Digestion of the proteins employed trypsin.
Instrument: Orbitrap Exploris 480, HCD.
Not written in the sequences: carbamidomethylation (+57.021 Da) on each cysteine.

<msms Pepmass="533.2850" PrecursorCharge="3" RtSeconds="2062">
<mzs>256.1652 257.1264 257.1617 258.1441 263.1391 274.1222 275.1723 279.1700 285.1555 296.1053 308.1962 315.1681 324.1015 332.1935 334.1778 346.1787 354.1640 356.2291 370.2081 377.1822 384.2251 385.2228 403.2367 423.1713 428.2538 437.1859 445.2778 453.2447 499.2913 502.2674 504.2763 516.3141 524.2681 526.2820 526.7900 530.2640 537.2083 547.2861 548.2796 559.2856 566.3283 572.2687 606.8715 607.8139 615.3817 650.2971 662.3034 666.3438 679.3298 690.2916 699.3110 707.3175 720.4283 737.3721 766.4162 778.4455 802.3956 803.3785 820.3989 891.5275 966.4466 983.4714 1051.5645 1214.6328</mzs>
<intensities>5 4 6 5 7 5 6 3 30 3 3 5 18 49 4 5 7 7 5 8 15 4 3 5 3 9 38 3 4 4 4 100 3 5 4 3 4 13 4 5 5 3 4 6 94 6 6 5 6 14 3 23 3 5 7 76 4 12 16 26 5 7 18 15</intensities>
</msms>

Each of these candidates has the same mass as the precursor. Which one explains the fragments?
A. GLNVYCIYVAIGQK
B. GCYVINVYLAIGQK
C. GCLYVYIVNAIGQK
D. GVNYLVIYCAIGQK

A, GLNVYCIYVAIGQK. b and y ions matched to peaks: 18 for A, 6 for B, 4 for C and 7 for D.

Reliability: secure
Labelled peaks:
  257.1617 a3
  258.1441 y2-NH3
  263.1391 VY internal
  274.1222 CI internal
  275.1723 y2
  285.1555 b3
  296.1053 YC-CO internal
  308.1962 y6++
  315.1681 y3-NH3
  324.1015 YC internal
  332.1935 y3
  334.1778 YVA internal
  356.2291 a4
  370.2081 AIGQ internal
  377.1822 NVY internal
  384.2251 b4
  423.1713 VYC internal
  428.2538 y4-NH3
  437.1859 YCI internal
  445.2778 y4
  499.2913 y5-NH3
  516.3141 y5
  526.2820 y9++
  530.2640 b5-NH3
  547.2861 b5
  607.8139 y10++
  615.3817 y6
  690.2916 b6-NH3
  707.3175 b6
  778.4455 y7
  802.3956 b7-H2O
  803.3785 b7-NH3
  820.3989 b7
  891.5275 y8
  966.4466 b8-NH3
  983.4714 b8
  1051.5645 y9
  1214.6328 y10